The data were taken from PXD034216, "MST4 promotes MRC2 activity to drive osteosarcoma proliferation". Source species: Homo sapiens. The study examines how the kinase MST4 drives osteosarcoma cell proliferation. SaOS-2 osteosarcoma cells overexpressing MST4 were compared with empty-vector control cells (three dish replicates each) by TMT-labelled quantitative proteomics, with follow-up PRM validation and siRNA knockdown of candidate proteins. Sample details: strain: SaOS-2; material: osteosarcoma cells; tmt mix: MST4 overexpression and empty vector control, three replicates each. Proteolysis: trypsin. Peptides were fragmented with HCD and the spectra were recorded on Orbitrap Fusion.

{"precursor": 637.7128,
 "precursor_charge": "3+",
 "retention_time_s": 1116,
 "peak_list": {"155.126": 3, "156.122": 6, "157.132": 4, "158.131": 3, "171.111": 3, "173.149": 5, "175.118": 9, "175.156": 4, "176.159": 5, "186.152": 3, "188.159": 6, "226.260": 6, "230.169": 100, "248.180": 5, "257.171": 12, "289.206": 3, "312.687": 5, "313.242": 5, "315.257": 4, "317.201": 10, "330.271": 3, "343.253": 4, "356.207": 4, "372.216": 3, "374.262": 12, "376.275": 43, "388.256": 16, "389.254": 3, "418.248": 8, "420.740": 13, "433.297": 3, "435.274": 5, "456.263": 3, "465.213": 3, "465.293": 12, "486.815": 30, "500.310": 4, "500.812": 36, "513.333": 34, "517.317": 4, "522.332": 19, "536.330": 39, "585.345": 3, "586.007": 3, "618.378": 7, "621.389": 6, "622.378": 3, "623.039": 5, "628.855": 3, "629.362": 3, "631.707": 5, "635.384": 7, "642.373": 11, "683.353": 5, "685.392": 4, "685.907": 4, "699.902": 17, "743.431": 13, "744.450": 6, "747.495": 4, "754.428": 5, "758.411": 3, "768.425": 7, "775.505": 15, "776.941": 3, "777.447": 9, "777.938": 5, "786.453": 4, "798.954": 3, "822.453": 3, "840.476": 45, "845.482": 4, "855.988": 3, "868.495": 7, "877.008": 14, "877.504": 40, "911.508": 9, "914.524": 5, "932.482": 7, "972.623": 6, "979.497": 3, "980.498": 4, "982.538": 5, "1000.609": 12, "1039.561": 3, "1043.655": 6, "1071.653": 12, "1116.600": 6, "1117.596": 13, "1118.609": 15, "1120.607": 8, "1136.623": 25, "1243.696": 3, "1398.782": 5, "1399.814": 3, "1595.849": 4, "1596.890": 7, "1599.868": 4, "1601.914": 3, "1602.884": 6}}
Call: (+229.16)-STK(+229.16)PGAAPTEHK(+229.16) (0.99)
Bonds covered: 11 of 11 | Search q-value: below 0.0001 | Protein: Cell cycle and apoptosis regulator protein 2 (CCAR2, Q8N163) | Location: 789-800 | Species: Homo sapiens | Residues the ladder does not order: none
Assigned peaks:
y1	376.275
y2	513.333
y2++	257.171
y3	642.373
y4	743.431
y4++	372.216
y5	840.476
y5++	420.740
y6	911.508
y6++	456.263
y7	982.538
y8	1039.561
y9	1136.623
b1	317.201
b2	418.248
b3	775.505
b3++	388.256
b5++	465.293
b6	1000.609
b6++	500.812
b7	1071.653
b7++	536.330
b9++	635.384
b10	1398.782
b10++	699.902
b11++	768.425
y3-H2O++	312.687
y5-H2O	822.453
y9-H2O	1118.609
a1	289.206
a6	972.623
a7	1043.655
p-H2O+++	631.707
whole tag	230.169